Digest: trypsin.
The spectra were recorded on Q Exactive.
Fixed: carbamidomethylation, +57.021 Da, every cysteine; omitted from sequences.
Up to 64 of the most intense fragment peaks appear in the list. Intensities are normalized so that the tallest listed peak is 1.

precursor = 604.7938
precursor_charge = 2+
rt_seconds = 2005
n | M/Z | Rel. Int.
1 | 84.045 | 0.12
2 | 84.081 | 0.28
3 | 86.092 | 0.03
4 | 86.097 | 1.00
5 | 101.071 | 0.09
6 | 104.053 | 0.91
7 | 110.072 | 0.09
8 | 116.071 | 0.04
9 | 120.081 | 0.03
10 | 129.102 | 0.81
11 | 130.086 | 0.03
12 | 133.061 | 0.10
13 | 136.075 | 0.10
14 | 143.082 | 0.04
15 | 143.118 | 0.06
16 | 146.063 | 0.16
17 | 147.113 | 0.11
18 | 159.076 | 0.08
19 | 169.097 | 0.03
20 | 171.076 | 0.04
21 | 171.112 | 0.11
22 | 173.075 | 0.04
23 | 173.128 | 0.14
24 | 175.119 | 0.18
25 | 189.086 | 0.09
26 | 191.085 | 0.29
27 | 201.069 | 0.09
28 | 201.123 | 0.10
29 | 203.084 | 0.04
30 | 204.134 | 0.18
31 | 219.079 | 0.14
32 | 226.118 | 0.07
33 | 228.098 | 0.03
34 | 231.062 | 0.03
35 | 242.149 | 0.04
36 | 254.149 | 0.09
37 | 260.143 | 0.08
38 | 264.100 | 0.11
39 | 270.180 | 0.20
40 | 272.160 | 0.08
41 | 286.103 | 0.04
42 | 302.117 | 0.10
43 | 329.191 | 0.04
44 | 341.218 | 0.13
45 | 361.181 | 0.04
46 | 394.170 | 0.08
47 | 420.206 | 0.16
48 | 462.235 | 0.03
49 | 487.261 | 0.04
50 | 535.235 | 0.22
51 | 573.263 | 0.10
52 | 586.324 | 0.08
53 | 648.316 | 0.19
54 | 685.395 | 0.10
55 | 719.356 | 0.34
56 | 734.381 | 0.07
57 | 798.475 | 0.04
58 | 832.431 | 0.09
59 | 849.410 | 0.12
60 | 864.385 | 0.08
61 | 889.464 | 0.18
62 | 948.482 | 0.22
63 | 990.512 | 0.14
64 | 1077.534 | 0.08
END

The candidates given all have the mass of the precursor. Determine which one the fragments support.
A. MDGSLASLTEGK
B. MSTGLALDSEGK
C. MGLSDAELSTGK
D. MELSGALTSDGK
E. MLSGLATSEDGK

MSTGLALDSEGK, labeled B.

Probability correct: 99%
Annotated peaks: immonium L/I = 86.097 | immonium M = 104.053 | y1-H2O = 129.102 | y7 = 719.356 | a2 = 191.085 | immonium K-NH3 = 84.081 | y5 = 535.235 | y6 = 648.316 | y9 = 889.464 | y2 = 204.134 | y4 = 420.206 | b2 = 219.079 | y10 = 990.512 | immonium E-H2O = 84.045 | y1 = 147.113 | int(GL) = 171.112 | b3-H2O = 302.117 | y8 = 832.431 | int(TGL-H2O) = 254.149 | b2-H2O = 201.069 | int(ST) = 189.086 | int(TG) = 159.076 | int(TGL) = 272.160 | y11 = 1077.534 | int(GL-CO) = 143.118 | int(ST-H2O) = 171.076 | int(GLA) = 242.149 | y1-NH3 = 130.086